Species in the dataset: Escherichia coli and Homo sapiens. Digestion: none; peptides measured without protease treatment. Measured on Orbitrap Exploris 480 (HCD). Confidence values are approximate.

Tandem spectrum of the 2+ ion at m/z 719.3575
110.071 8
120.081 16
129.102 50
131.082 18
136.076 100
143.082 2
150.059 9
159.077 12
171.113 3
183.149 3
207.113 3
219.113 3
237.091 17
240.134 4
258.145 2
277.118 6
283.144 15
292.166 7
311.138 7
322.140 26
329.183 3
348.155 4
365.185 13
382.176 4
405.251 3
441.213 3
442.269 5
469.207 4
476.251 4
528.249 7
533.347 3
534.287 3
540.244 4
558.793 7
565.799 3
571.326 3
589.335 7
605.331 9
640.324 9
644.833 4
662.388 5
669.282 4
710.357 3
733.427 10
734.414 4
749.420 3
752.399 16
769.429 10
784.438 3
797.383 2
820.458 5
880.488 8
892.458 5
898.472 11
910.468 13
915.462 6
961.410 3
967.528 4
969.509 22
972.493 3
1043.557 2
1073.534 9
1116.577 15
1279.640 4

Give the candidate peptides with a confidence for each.
SAYFAEKLYKSM 99%

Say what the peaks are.
Imm-Y = 136.076 | b3 = 322.140 | y8 = 969.509 | a2 = 131.082 | y2 = 237.091 | Imm-F = 120.081 | y6-17 = 752.399 | y9 = 1116.577 | internal YF-28 = 283.144 | y3 = 365.185 | b8 = 910.468 | b2 = 159.077 | y7 = 898.472 | y6 = 769.429 | y1 = 150.059 | y10^2+ = 640.324 | b9 = 1073.534 | internal YK = 292.166 | y4 = 528.249 | internal YF = 311.138 | y9^2+ = 558.793 | internal AEKL = 442.269 | b8-18 = 892.458 | y10 = 1279.640 | b11^2+ = 644.833 | internal EK-18 = 240.134 | b4 = 469.207 | y3-17 = 348.155 | b6 = 669.282 | internal AYF = 382.176 | b5 = 540.244 | y8-18^2+ = 476.251 | internal KLYK = 533.347 | a4 = 441.213 | internal KLY = 405.251 | internal FA = 219.113 | p-18^2+ = 710.357 | internal AEK = 329.183 | b7 = 797.383 | internal EK = 258.145

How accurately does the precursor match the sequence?
The m/z calculates to 719.3578, so the error is -0.4 ppm.

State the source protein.
Annexin A4 (ANXA4, P09525, Homo sapiens), residues 247 to 258.

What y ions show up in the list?
y1, y2, y3, y4, y6, y7, y8, y9 and y10.